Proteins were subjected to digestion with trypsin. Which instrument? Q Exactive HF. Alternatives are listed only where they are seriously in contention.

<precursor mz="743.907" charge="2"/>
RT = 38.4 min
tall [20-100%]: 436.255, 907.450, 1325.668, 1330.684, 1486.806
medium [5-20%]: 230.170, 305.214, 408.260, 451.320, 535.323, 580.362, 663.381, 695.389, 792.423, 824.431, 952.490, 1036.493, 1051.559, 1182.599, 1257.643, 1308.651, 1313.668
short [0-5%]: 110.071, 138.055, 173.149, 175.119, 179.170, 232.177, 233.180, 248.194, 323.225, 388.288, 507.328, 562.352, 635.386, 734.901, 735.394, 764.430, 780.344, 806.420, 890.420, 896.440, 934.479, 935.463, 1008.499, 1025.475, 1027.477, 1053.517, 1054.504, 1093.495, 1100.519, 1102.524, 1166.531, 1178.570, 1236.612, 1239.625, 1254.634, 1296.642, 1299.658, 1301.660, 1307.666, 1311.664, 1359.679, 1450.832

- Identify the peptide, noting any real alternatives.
  [TMTpro]-MVQEDEK[TMTpro] (0.99)

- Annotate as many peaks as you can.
  451.32,y1
580.36,y2
695.39,y3
824.43,y4
952.49,y5
1051.56,y6
436.26,b1
535.32,b2
663.38,b3
792.42,b4
907.45,b5
1036.49,b6
562.35,y2-H2O
806.42,y4-H2O
934.48,y5-H2O
935.46,y5-NH3
890.42,b5-NH3
408.26,a1
507.33,a2
635.39,a3
764.43,a4
1008.50,a6
734.90,prec-H2O 2+
735.39,prec-NH3 2+
1486.81,prec
305.21,intact tag

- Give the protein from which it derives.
  Rho guanine nucleotide exchange factor 9 (Arhgef9, Q9QX73), residues 433 to 439.